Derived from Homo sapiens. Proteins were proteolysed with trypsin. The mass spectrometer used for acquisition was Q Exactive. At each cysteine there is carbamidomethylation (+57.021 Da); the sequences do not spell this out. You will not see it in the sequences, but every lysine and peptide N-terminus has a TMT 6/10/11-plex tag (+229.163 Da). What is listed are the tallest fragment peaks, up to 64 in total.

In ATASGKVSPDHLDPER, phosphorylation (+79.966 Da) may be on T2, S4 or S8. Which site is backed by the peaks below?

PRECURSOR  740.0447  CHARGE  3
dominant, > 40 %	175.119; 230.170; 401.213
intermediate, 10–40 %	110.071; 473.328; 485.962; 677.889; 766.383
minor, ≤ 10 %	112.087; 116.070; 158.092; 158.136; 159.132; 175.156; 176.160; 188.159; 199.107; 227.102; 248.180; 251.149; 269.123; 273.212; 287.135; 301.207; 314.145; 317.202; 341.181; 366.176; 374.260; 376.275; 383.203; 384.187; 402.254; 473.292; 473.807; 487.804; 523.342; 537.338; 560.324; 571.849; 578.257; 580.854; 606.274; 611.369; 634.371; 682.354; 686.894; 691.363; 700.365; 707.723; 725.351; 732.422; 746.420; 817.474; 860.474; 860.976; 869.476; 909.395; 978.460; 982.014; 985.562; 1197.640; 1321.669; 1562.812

With the modification at S8, the peptide reads ATASGKVS[Phospho]PDHLDPER. Modification at S8 explains b6²⁺ at 487.804, b7²⁺ at 537.338 and b4 at 560.324; modification at S4 does not. A fit to b2 at 402.254, b3 at 473.292 and b6²⁺ at 487.804 is obtained with S8 and not with T2.

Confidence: 99%
Annotated peaks:
- 110.071: imm(H)
- 112.087: imm(R-NH3)
- 158.092: y1-NH3
- 175.119: y1
- 199.107: internal PE-CO
- 227.102: internal PE
- 230.170: cleaved tag
- 251.149: internal HL
- 273.212: a1
- 287.135: y2-NH3
- 301.207: b1
- 366.176: internal DHL
- 374.260: a2
- 383.203: y3-H2O
- 384.187: y3-NH3
- 401.213: y3
- 402.254: b2
- 473.292: b3
- 487.804: b6²⁺
- 537.338: b7²⁺
- 560.324: b4
- 571.849: b8-H3PO4²⁺
- 578.257: internal PDHLD
- 677.889: b10-H3PO4²⁺
- 746.420: b11-H3PO4²⁺
- 766.383: y6
- 860.474: b13-H3PO4²⁺
- 860.976: b13-H3PO4²⁺+i
- 978.460: y8